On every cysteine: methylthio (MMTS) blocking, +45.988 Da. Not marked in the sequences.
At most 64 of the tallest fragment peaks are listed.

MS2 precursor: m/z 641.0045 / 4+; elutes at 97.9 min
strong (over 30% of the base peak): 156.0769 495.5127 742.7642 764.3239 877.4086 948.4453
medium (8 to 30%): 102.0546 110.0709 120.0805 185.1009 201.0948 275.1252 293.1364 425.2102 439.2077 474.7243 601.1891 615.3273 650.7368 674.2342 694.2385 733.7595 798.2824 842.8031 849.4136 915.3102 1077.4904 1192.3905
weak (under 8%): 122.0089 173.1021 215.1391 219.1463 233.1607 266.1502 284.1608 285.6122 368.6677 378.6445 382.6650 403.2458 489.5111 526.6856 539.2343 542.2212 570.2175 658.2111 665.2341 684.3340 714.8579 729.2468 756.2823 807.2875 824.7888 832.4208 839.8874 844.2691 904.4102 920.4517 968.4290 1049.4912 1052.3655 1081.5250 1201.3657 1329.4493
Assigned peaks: 156.0769: y1+ +H, 293.1364: y2+ +H, 658.2111: y5+ +TCD, 729.2468: y6+ +A, 844.2691: y7+ +D, 915.3102: y8+ +A, 1052.3655: y9+ +H, 526.6856: y9++, 1201.3657: y10+ +C, 601.1891: y10++, 694.2385: y12++ +SV, 742.7642: y13++ +P, 495.5127: y13+++, 807.2875: y14++ +E, 842.8031: y15++ +A, 403.2458: b3+ +FVR, 615.3273: b5+ +PD, 764.3239: b6+ +C, 382.6650: b6++, 877.4086: b7+ +I, 439.2077: b7++, 948.4453: b8+ +A, 474.7243: b8++, 1077.4904: b9+ +E, 275.1252: y2-H2O+, 733.7595: y13-H2O++, 798.2824: y14-H2O++, 849.4136: a7+, 920.4517: a8+, 1049.4912: a9+, 266.1502: PSV-H2O internal, 284.1608: PSV internal, 570.2175: PSVCH internal, 102.0546: immonium E, 110.0709: immonium H, 120.0805: immonium F
Call: FVRPDCIAEPSVCHADATCDHH
Posterior probability: 0.99
Modifications: only the fixed ones; Calculated monoisotopic mass: 2559.9884 Da; Mass error: +0.2 ppm; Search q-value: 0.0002; Measured neutral mass: 2559.989 Da; Peptide ends: one end was not made by the enzyme; Residues the ladder does not order: F1-R3, P4-D5, S11-V12, T18-D20

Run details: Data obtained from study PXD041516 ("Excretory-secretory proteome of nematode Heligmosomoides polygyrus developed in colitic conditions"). The material is from Heligmosomoides polygyrus bakeri. Conditions of this sample: material: excretory-secretory products; time: L4 stage (6 days post infection). The digestion used trypsin. Instrument for these spectra: LTQ Orbitrap Elite.